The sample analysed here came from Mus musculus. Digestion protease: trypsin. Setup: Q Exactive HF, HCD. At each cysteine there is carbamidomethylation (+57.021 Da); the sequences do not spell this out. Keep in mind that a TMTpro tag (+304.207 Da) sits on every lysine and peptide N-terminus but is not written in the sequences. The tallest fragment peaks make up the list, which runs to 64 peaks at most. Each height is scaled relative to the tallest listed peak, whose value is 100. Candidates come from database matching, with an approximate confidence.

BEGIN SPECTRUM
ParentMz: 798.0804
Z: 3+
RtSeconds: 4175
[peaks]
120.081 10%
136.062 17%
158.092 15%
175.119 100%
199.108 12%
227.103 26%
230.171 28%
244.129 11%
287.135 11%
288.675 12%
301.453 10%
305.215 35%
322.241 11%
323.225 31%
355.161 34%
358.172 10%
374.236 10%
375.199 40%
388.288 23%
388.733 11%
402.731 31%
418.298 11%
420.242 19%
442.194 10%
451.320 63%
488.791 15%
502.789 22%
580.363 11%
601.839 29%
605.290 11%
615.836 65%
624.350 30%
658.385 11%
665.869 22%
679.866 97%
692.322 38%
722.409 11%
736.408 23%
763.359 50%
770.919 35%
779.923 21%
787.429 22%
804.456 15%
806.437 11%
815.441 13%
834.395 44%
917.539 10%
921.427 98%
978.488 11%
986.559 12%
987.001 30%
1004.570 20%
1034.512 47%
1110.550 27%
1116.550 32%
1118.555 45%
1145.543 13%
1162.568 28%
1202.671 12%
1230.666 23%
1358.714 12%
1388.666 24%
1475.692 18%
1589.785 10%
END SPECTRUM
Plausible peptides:
* DRVEISPEQLSAASTEAER (0.99)
Modifications: only the fixed ones; Theoretical neutral mass: 2391.2202 Da; Share of listed intensity explained: 72%; From protein: Lys-63-specific deubiquitinase BRCC36 (Brcc3, P46737); Residues: 88-106; Residues the ladder does not order: V3-E4, P7-E8, T15-E16, A17-E18
Interpreted peaks:
- 158.092: y_1-NH3+
- 175.119: y_1+
- 199.108: int. PE-CO
- 227.103: int. PE
- 287.135: y_2-NH3+
- 288.675: b_2++
- 305.215: tag ion
- 355.161: int. PEQ
- 358.172: y_3-NH3+
- 375.199: y_3+
- 402.731: b_4++
- 420.242: b_1+
- 442.194: int. SPEQ
- 502.789: b_6++
- 605.290: y_5+
- 615.836: b_8++
- 658.385: b_3-NH3+
- 679.866: b_9++
- 692.322: y_6+
- 736.408: b_10++
- 763.359: y_7+
- 770.919: b_11-H2O++
- 779.923: b_11++
- 787.429: b_4-NH3+
- 804.456: b_4+
- 806.437: b_12-H2O++
- 815.441: b_12++
- 834.395: y_8+
- 917.539: b_5+
- 921.427: y_9+
- 978.488: y_18-NH3++
- 986.559: b_6-H2O+
- 987.001: y_18++
- 1004.570: b_6+
- 1034.512: y_10+
- 1145.543: y_11-NH3+
- 1162.568: y_11+
- 1202.671: a_8+
- 1230.666: b_8+
- 1358.714: b_9+
- 1388.666: y_13+
- 1475.692: y_14+